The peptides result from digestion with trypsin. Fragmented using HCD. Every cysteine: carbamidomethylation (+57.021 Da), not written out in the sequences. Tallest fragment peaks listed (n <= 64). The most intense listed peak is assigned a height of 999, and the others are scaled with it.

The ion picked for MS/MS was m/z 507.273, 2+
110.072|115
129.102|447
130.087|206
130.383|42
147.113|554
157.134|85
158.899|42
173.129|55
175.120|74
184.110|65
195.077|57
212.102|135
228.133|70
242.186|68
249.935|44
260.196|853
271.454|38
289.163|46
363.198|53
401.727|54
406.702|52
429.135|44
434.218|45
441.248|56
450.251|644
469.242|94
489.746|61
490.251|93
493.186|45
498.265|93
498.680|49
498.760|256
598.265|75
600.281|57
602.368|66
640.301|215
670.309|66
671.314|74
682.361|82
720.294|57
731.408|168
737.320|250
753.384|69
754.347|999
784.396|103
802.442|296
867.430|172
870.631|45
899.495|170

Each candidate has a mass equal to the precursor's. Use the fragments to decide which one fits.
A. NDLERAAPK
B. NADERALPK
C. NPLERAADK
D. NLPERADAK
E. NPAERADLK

E, that is, NPAERADLK. b and y ions that find a matching peak: 5 for A, 5 for B, 8 for C, 6 for D and 12 for E.

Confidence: 0.99
What each peak is:
147.11  y1
260.20  y2
602.37  y5
731.41  y6
802.44  y7
401.73  y7^2
899.50  y8
450.25  y8^2
212.10  b2
754.35  b7
867.43  b8
434.22  b8^2
129.10  y1-H2O
130.09  y1-NH3
242.19  y2-H2O
441.25  y8-H2O^2
195.08  b2-NH3
737.32  b7-NH3
184.11  a2
498.27  p-H2O^2
498.76  p-NH3^2
640.30  internal-PAERAD